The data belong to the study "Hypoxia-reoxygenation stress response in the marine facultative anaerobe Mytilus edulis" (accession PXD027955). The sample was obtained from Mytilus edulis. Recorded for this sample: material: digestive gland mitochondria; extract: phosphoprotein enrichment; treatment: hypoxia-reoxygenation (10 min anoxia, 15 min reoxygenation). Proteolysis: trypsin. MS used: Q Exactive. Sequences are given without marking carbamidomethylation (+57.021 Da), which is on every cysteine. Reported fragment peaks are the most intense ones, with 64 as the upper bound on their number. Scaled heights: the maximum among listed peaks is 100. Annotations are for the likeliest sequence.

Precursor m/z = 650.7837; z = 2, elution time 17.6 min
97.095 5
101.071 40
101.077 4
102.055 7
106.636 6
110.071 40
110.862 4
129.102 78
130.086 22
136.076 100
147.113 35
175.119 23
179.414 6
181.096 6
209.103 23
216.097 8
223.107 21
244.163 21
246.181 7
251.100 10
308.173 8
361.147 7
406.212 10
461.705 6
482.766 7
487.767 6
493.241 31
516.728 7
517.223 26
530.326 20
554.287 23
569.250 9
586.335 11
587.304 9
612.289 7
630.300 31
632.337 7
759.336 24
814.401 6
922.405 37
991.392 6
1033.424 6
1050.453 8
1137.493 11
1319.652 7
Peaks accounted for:
immonium Y 136.076
y1-H2O 129.102
immonium H 110.071
immonium Q 101.071
y7 922.405
y1 147.113
y5 630.300
y4 493.241
y8-NH3 2+ 517.223
y6 759.336
y1-NH3 130.086
a2 223.107
y9 1137.493
b2 251.100
y3 406.212
y9 2+ 569.250
int SQ 216.097
y8 1050.453
y8-H2O 2+ 516.728
b3-H2O 361.147
y2 246.181
immonium E 102.055
y5-H2O 612.289
y8-NH3 1033.424
y7 2+ 461.705
Candidate: YSQYEHSCVK [near certain]
Elemental formula: C56H81N15O19S
Theoretical neutral mass: 1299.5554 Da
Share of listed intensity explained: 74%
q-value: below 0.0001
Protein's organism: Mytilus edulis
Order not shown by the fragments: none